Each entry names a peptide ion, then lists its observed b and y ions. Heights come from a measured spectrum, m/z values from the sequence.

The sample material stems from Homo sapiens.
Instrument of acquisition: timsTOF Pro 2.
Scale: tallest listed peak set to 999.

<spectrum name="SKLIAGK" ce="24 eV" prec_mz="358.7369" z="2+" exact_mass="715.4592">
<mass>204.134 216.134 275.171 329.218 388.255 442.302 501.340 513.340 570.361 629.434</mass>
<i>456 262 928 281 400 119 999 178 99 234</i>
<assignment>"y2+" "b2+" "y3+" "b3+" "y4+" "b4+" "y5+" "b5+" "b6+" "y6+"</assignment>
</spectrum>

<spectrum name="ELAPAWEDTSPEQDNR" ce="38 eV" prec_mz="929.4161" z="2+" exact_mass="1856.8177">
<mass>289.162 314.171 411.224 482.261 532.247 661.290 668.340 758.343 797.383 845.375 912.410 946.422 1013.457 1061.449 1100.490 1190.492 1376.571 1544.661</mass>
<i>719 471 326 471 135 595 909 730 494 370 595 393 292 236 404 999 550 112</i>
<assignment>"y2+" "b3+" "b4+" "b5+" "y4+" "y5+" "b6+" "y6+" "b7+" "y7+" "b8+" "y8+" "b9+" "y9+" "b10+" "y10+" "y11+" "y13+"</assignment>
</spectrum>

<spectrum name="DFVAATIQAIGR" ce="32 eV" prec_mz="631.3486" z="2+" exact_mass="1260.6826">
<mass>232.140 263.103 433.208 504.245 544.320 657.404 758.452 829.489 900.526 999.595</mass>
<i>325 813 999 871 743 267 709 639 790 837</i>
<assignment>"y2+" "b2+" "b4+" "b5+" "y5+" "y6+" "y7+" "y8+" "y9+" "y10+"</assignment>
</spectrum>

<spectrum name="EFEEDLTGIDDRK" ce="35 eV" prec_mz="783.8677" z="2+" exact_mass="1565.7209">
<mass>277.118 303.214 406.161 418.241 533.268 646.352 650.230 703.373 763.314 804.421 864.362 917.505 921.384 1032.532 1161.575 1290.617 1420.623</mass>
<i>433 411 999 766 411 710 122 699 255 799 333 833 599 311 566 477 266</i>
<assignment>"b2+" "y2+" "b3+" "y3+" "y4+" "y5+" "b5+" "y6+" "b6+" "y7+" "b7+" "y8+" "b8+" "y9+" "y10+" "y11+" "b12+"</assignment>
</spectrum>

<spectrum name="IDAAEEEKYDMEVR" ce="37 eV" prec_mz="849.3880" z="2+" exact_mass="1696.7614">
<mass>229.118 274.187 371.193 534.270 629.278 649.297 758.320 812.361 940.456 1198.541 1424.589</mass>
<i>999 656 865 328 954 358 626 641 939 239 313</i>
<assignment>"b2+" "y2+" "b4+" "y4+" "b6+" "y5+" "b7+" "y6+" "y7+" "y9+" "b12+"</assignment>
</spectrum>

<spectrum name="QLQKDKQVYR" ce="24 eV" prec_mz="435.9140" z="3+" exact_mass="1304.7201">
<mass>242.150 338.182 347.206 370.208 437.251 468.767 498.303 532.796 565.309 566.311 589.338 613.330 693.404 741.425 808.431</mass>
<i>389 351 611 490 879 731 92 583 620 592 611 250 999 361 638</i>
<assignment>"b2+" "y2+" "y5++" "b3+" "y3+" "y7++" "b4+" "y8++" "y4+" "b9++" "y9++" "b5+" "y5+" "b6+" "y6+"</assignment>
</spectrum>

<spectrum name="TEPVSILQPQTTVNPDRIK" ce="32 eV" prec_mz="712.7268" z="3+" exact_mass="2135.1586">
<mass>231.098 260.197 328.150 416.298 427.219 514.251 522.296 531.325 628.378 634.852 698.881 740.419 742.421 755.423 811.965 841.489 855.481 868.477 905.015 938.992 942.537 953.541 1043.584 1268.696 1394.753 1605.848</mass>
<i>77 266 195 284 148 349 272 360 59 485 633 207 715 887 319 349 999 331 644 230 384 887 402 254 171 260</i>
<assignment>"b2+" "y2+" "b3+" "y3+" "b4+" "b5+" "y9++" "y4+" "y5+" "y11++" "y12++" "b7+" "y6+" "y13++" "y14++" "y7+" "y15++" "b8+" "y16++" "b17++" "y8+" "y17++" "y9+" "y11+" "b13+" "b15+"</assignment>
</spectrum>

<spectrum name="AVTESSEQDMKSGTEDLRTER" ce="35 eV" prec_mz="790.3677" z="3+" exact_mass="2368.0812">
<mass>575.267 582.286 647.285 711.854 726.320 789.421 790.841 833.397 897.918 918.464 941.434 947.395 984.950 1049.471 1078.436 1099.995 1206.531 1291.660 1695.701</mass>
<i>530 643 365 513 443 582 660 408 782 209 764 417 999 608 382 460 87 87 434</i>
<assignment>"b6+" "y10++" "b12++" "y12++" "b14++" "y6+" "b15++" "y14++" "y15++" "y7+" "y16++" "b9+" "y17++" "y18++" "b10+" "y19++" "b11+" "y11+" "b16+"</assignment>
</spectrum>

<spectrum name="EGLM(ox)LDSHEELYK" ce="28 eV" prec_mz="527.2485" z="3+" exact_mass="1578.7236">
<mass>300.155 310.176 409.706 423.260 453.222 510.735 552.303 567.277 640.795 675.302 681.345 697.337 725.848 818.404 905.436 1020.463 1133.547 1270.562 1280.583</mass>
<i>207 449 471 216 409 647 62 999 656 330 260 277 277 220 136 282 110 92 123</i>
<assignment>"b3+" "y2+" "y6++" "y3+" "y7++" "y8++" "y4+" "y9++" "y10++" "b6+" "y5+" "y11++" "y12++" "y6+" "y7+" "y8+" "y9+" "b11+" "y10+"</assignment>
</spectrum>